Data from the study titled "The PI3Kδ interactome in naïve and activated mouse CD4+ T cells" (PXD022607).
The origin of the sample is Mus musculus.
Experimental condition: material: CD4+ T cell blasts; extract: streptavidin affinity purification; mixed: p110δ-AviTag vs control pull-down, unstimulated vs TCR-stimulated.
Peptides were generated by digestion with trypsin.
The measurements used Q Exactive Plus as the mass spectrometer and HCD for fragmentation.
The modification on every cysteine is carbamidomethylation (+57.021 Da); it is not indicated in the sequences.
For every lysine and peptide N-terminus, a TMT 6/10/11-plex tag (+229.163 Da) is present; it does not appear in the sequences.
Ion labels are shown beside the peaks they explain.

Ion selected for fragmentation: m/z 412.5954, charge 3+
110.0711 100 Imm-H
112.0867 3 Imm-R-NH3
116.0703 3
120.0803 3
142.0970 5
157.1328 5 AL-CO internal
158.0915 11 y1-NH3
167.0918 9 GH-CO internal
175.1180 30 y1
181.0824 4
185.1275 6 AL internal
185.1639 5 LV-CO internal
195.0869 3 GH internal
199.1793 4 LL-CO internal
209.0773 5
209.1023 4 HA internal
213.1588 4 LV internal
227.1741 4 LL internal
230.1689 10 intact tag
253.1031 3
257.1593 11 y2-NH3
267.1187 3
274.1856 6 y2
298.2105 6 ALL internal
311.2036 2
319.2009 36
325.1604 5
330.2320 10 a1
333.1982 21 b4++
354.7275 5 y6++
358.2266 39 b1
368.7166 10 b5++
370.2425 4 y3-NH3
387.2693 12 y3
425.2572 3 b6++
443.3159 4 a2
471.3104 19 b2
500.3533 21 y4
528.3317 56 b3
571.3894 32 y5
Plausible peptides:
1. QLGHALLVR | 99%
Modified residues: only the fixed ones | Elemental formula: C53[13C]4H99N16[15N]O13 | Mass error: -5.6 ppm | Cleavages seen: 8 of 8 | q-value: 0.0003 | Species: Mus musculus | Neutral mass: 1234.764 Da | Residues the ladder does not order: none